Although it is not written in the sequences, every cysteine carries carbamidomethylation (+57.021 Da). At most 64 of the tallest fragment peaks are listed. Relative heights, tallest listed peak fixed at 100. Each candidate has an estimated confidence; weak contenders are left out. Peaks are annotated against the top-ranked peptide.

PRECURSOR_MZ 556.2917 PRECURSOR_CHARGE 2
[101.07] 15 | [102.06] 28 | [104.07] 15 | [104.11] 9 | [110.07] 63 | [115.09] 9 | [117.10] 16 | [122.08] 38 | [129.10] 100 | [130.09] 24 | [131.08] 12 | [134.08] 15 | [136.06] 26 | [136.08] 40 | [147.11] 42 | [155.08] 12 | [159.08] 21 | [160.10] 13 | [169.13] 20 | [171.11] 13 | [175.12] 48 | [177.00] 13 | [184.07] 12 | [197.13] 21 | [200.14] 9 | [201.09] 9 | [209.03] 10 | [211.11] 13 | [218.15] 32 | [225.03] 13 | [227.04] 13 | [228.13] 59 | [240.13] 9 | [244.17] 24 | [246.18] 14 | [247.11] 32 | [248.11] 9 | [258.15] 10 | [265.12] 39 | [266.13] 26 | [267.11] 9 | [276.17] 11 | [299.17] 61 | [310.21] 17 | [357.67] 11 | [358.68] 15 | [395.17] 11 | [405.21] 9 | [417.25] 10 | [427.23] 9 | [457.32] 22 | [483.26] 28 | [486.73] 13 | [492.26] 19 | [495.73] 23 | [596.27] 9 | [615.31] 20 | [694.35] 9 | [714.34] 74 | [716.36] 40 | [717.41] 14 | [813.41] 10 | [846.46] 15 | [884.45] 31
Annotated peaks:
147.11: y1 +K
218.15: y2 +A
717.41: y7
846.46: y8 +E
492.26: y9++ +H
266.13: b3 +AGH
395.17: b4 +E
694.35: b7 +SVL
129.10: y1-H2O
130.09: y1-NH3
200.14: y2-H2O
483.26: y9-H2O++
248.11: b3-H2O
101.07: a2
102.06: immonium E
110.07: immonium H
Suggested sequence: AGHESVLAEAK - 95%
Modified residues: none
Molecular formula: C47H78N14O17
Calculated monoisotopic mass: 1110.5669 Da
Error: +1.7 ppm
Observed mass: 1110.569 Da

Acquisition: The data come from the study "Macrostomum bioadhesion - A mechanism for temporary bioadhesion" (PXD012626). Sample from Macrostomum lignano. Sample conditions: strain: DV1. Enzymatic digestion was performed using trypsin. MS instrument: Q Exactive | fragmentation: HCD.